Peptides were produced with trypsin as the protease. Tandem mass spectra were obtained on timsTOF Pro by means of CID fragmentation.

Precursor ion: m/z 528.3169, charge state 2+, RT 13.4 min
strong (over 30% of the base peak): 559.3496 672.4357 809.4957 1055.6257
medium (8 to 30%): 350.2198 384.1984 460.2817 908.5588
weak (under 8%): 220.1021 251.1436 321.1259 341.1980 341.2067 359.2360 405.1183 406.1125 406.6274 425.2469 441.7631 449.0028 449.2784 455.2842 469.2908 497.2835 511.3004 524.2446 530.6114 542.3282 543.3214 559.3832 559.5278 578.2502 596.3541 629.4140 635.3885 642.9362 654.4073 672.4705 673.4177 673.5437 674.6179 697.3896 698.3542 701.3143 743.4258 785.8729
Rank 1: FVHLVTALR (confidence 0.99)
PTMs: none
Chemical formula: C50H82N14O11
Calculated monoisotopic mass: 1054.6287 Da
Cleavages seen: 6 of 8
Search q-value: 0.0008
Order taken from the database: A7-R9
Annotation: y3 at 359.2360, y4 at 460.2817, y5 at 559.3496, y6 at 672.4357, y7 at 809.4957, y8 at 908.5588, b3 at 384.1984, b4 at 497.2835, b5 at 596.3541, b6 at 697.3896, y5-17 at 542.3282, a4 at 469.2908, p at 1055.6257